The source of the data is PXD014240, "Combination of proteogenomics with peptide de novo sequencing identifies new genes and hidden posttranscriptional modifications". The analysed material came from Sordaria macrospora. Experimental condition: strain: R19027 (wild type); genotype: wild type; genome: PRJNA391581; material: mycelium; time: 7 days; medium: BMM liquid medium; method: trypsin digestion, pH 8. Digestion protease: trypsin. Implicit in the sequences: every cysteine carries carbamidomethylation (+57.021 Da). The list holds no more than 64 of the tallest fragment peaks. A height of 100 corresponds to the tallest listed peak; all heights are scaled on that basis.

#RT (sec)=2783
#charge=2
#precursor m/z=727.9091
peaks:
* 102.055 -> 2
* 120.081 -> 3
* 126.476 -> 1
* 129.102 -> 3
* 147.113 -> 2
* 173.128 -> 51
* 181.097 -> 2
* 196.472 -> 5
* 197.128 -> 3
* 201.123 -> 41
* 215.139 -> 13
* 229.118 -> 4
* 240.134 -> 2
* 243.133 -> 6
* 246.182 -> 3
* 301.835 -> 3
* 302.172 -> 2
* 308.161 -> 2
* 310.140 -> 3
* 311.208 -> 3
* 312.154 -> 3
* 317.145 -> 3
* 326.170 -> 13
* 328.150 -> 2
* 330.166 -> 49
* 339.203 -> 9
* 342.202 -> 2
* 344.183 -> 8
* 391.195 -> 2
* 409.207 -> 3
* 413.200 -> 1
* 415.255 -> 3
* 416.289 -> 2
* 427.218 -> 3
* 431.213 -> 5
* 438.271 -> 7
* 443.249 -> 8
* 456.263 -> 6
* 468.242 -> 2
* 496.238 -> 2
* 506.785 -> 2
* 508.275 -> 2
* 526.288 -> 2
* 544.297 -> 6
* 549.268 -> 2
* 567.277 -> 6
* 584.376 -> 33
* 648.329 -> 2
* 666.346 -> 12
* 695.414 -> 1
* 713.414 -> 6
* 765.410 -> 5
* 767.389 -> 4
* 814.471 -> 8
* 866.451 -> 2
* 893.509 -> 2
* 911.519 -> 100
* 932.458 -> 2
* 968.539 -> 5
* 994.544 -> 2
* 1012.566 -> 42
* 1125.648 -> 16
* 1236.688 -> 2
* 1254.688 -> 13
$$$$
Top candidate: TVEITPTEPAAVVK [confident, 99%]
Molecular formula: C65H111N15O22 | Calculated monoisotopic mass: 1453.8028 Da | Precursor mass error: +0.6 ppm | Share of listed intensity explained: 87% | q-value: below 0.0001 | Source protein: Zinc finger CHCC-type domain-containing protein (SMACR_01915, A0A8S8ZTC0) | Organism: Sordaria macrospora | Order taken from the database: T1-V2, P9-A10, A11-V12
Peak assignments: Imm-E (102.06), y(1)-18 (129.10), y(1) (147.11), a(2) (173.13), internal-IT-18 (197.13), b(2) (201.12), internal-IT (215.14), internal-VE (229.12), internal-PAA (240.13), internal-EI (243.13), y(2) (246.18), a(3) (302.17), internal-PTE-18 (310.14), b(3)-18 (312.15), internal-EIT-18 (326.17), internal-PTE (328.15), b(3) (330.17), internal-PAAV (339.20), internal-VEI (342.20), internal-EIT (344.18), a(4) (415.26), y(4) (416.29), internal-PAAVV (438.27), b(4) (443.25), y(9)(2+) (456.26), internal-PTEPA (496.24), y(10)(2+) (506.79), b(5)-18 (526.29), b(5) (544.30), internal-PTEPAA (567.28), y(6) (584.38), y(7)-18 (695.41), y(7) (713.41), y(8) (814.47), y(9)-18 (893.51), y(9) (911.52), y(10)-18 (994.54), y(10) (1012.57), y(11) (1125.65), y(12)-18 (1236.69), y(12) (1254.69)